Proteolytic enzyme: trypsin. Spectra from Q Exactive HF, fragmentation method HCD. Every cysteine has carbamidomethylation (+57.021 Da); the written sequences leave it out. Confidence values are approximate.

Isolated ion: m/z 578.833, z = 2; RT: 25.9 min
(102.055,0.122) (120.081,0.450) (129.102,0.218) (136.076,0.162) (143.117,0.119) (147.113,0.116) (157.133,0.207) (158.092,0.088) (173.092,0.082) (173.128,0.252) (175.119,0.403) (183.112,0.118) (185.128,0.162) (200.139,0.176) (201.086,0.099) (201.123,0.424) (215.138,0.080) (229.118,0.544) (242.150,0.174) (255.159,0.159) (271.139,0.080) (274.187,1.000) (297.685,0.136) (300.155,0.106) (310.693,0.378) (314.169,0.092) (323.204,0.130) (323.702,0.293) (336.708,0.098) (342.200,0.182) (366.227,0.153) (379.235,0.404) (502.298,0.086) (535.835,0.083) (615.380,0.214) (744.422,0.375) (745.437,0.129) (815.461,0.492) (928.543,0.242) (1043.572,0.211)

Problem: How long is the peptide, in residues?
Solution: The peptide has 10 residues.

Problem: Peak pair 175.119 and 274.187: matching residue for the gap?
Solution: The residue matching the gap of 99.068 is valine (V), residue mass 99.068.

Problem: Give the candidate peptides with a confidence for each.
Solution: IDLAELLDVR - 0.99

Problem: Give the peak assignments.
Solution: immonium E at 102.06; internal-LA-CO at 157.13; y_1-NH3+ at 158.09; internal-AE-CO at 173.09; y_1+ at 175.12; internal-LA at 185.13; internal-AE at 201.09; a_2+ at 201.12; b_2+ at 229.12; y_2+ at 274.19; internal-DLA at 300.16; internal-LAE at 314.17; b_3+ at 342.20; y_4+ at 502.30; y_5+ at 615.38; y_6+ at 744.42; y_7+ at 815.46; y_8+ at 928.54; y_9+ at 1043.57

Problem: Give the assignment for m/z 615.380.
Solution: m/z: 615.380 | Ion: y_5+ | Description: the last 5 residues (LLDVR), charge 1+